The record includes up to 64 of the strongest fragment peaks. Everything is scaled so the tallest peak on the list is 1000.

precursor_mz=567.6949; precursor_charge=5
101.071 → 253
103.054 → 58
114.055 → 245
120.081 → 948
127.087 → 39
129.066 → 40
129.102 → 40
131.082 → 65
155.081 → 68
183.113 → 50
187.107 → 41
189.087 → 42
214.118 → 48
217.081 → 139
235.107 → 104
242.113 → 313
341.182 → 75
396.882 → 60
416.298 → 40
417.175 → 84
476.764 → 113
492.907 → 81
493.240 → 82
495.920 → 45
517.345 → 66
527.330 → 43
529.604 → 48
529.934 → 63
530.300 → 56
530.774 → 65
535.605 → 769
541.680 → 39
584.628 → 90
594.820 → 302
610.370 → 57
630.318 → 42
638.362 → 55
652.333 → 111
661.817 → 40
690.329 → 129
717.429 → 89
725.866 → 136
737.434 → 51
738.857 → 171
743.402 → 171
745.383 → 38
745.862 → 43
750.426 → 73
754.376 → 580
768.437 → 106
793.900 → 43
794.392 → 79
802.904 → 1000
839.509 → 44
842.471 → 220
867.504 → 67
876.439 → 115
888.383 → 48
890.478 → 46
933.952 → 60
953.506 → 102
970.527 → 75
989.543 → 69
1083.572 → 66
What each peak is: {"y3 +LRK": 416.30, "y4 +T": 517.35, "y6 +AE": 717.43, "y9(2+) +RAD": 530.30, "y10(2+) +E": 594.82, "y10(3+)": 396.88, "y11(2+) +D": 652.33, "y12(2+) +F": 725.87, "y13(2+) +G": 754.38, "y14(2+) +P": 802.90, "y14(3+)": 535.61, "y15(2+) +F": 876.44, "y15(3+)": 584.63, "y16(2+) +D": 933.95, "y21(3+)": 794.39, "b1 +[Acetyl]-A": 114.06, "b2 +Q": 242.11, "b3 +V": 341.18, "b5 +LR": 610.37, "b7 +GT": 768.44, "b8 +V": 867.50, "b10 +TD": 1083.57, "y1-18": 129.10, "y13-17(2+)": 745.86, "y14-18(2+)": 793.90, "b7-18": 750.43, "a2": 214.12, "a8": 839.51, "internal-PG-28": 127.09, "internal-PG": 155.08, "internal-TD-28": 189.09, "internal-TD": 217.08, "internal-DFPG": 417.18, "Q immonium": 101.07, "F immonium": 120.08}
Assignment: [Acetyl]-AQVLRGTVTDFPGFDERADAETLRK
Assignment confidence: high, 99%
Other possibilities: none
PTMs: acetylation on the N-terminus
Calculated mass: 2833.4359 Da
Cleavages seen: 18 of 24
Protein match: Annexin A5 (ANXA5, P08758)
Neutral mass: 2833.438 Da
Residues whose order the peaks leave open: G6-T7, R17-D19, A20-E21, L23-K25

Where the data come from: Species: Homo sapiens. Proteins were subjected to digestion with trypsin. Fragmentation mode: HCD.